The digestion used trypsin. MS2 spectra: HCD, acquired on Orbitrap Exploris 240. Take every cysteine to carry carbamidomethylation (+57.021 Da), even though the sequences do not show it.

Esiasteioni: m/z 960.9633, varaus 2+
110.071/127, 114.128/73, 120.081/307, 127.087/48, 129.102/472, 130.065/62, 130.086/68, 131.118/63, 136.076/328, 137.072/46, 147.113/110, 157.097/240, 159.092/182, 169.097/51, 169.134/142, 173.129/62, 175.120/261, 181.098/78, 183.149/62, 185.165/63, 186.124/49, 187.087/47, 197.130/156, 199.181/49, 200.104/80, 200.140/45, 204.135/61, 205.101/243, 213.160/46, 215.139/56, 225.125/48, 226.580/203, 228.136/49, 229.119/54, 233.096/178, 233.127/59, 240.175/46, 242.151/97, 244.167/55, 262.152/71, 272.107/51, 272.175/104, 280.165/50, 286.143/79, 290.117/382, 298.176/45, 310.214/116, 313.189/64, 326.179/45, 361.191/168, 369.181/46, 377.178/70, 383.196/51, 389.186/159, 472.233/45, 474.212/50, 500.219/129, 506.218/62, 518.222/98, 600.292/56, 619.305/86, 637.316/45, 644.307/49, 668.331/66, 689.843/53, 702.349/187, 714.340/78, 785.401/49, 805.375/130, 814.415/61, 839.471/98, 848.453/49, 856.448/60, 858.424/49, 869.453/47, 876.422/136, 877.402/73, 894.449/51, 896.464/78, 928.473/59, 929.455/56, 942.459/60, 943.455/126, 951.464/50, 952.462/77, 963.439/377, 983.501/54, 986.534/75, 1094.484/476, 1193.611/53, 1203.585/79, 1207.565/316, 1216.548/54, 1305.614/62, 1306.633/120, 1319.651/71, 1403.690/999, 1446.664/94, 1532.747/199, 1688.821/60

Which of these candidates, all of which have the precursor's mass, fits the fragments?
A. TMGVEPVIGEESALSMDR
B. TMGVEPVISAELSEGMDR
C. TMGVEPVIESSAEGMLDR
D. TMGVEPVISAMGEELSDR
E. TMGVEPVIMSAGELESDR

Best fit: E
How many b and y ions match? 13 for A, 13 for B, 13 for C, 16 for D and 18 for E.

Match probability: 99%
Fragment ions: 129.102 int. GV-CO, 157.097 int. GV, 169.134 int. PV-CO, 175.120 y1, 185.165 int. VI-CO, 197.130 int. PV, 205.101 a2, 213.160 int. VI, 229.119 int. VE, 233.096 b2, 272.107 b3-H2O, 286.143 int. GVE, 290.117 b3, 310.214 int. PVI, 361.191 a4, 377.178 y3, 383.196 int. GVEP, 389.186 b4, 500.219 b5-H2O, 506.218 y4, 518.222 b5, 619.305 y5, 702.349 y13(2+), 714.340 b7, 805.375 y7, 963.439 y9, 1094.484 y10, 1207.565 y11, 1306.633 y12, 1403.690 y13, 1532.747 y14, 1688.821 y16